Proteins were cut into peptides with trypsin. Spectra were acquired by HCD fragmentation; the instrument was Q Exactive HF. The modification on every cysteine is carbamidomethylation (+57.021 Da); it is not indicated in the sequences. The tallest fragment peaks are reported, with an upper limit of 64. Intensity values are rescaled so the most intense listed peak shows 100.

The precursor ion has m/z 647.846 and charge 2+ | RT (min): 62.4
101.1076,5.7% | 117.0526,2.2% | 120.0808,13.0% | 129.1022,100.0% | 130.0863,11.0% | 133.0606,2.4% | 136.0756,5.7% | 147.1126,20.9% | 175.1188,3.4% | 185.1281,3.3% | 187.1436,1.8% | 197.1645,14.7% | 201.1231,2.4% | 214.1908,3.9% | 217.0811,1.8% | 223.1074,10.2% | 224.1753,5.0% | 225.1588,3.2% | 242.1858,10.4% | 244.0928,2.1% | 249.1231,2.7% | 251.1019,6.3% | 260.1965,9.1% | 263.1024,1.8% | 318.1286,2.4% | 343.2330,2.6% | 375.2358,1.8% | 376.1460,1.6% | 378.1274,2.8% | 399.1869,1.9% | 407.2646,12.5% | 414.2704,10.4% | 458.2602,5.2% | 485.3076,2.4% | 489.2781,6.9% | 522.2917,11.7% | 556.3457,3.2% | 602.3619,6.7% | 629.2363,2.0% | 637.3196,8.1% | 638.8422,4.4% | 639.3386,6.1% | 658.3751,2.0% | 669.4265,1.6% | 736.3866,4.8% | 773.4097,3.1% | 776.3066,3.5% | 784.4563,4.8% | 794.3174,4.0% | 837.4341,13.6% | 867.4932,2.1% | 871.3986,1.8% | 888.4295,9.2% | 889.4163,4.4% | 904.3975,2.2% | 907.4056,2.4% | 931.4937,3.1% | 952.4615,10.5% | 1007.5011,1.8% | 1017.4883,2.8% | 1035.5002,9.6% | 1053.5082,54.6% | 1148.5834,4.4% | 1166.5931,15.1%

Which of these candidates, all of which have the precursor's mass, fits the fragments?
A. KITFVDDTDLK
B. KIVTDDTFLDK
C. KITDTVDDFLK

The answer is C, KITDTVDDFLK. The number of matched b and y ions is 9 for A, 7 for B and 18 for C.

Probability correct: 99%
Peak identities: a1 (101.1076); Imm-F (120.0808); y1-H2O (129.1022); y1-NH3 (130.0863); y1 (147.1126); internal-TV (201.1231); a2 (214.1908); internal-TD (217.0811); b2-H2O (224.1753); b2-NH3 (225.1588); b2 (242.1858); y2 (260.1965); internal-DF (263.1024); internal-TDT (318.1286); b3 (343.2330); internal-DDF (378.1274); y3 (407.2646); b4 (458.2602); y4 (522.2917); y5 (637.3196); p-H2O²⁺ (638.8422); p-NH3²⁺ (639.3386); b6 (658.3751); y6 (736.3866); b7 (773.4097); y7 (837.4341); b8-NH3 (871.3986); b8 (888.4295); y8 (952.4615); a9 (1007.5011); b9-H2O (1017.4883); b9 (1035.5002); y9 (1053.5082); b10 (1148.5834); y10 (1166.5931)
Another precursor seems to contribute: SYIM[Oxidation]DIAAPGLK [z=2] - b2 (251.1019); y4 (414.2704); y5 (485.3076); y6 (556.3457); y7 (669.4265); y8 (784.4563); y9 (931.4937)